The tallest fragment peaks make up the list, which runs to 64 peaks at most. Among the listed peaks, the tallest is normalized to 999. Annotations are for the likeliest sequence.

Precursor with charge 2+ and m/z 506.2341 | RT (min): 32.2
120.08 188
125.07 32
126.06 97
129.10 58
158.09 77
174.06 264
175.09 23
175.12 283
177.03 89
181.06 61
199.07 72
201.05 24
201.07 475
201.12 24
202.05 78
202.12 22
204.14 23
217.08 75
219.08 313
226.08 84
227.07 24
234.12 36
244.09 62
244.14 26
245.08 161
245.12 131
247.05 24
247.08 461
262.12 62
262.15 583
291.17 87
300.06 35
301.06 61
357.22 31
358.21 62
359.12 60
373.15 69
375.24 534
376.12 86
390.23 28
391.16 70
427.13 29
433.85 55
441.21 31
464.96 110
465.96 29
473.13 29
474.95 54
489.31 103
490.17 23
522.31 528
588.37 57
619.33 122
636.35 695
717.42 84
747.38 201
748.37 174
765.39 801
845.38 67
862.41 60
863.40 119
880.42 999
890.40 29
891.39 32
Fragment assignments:
m/z 175.12: y1 +R
m/z 262.15: y2 +S
m/z 375.24: y3 +I
m/z 522.31: y4 +F
m/z 636.35: y5 +N
m/z 765.39: y6 +E
m/z 880.42: y7 +D
m/z 247.08: b2 +MD
m/z 376.12: b3 +E
m/z 490.17: b4 +N
m/z 158.09: y1-NH3
m/z 244.14: y2-H2O
m/z 245.12: y2-NH3
m/z 357.22: y3-H2O
m/z 358.21: y3-NH3
m/z 619.33: y5-NH3
m/z 747.38: y6-H2O
m/z 748.37: y6-NH3
m/z 862.41: y7-H2O
m/z 863.40: y7-NH3
m/z 473.13: b4-NH3
m/z 219.08: a2
m/z 201.12: int. IS
m/z 217.08: int. DE-CO
m/z 226.08: int. EN-H2O
m/z 227.07: int. DE-H2O
m/z 234.12: int. NF-CO
m/z 244.09: int. EN
m/z 245.08: int. DE
m/z 262.12: int. NF
m/z 359.12: int. DEN
m/z 373.15: int. ENF-H2O
m/z 391.16: int. ENF
m/z 120.08: imm. F
Likeliest peptide: MDENFISR
Chance of being right: 0.99
Competing matches: none
Chemical formula: C42H66N12O15S | Matched intensity: 76% | Residues whose order the peaks leave open: none

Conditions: The sample was taken from Homo sapiens. Frag. method: HCD.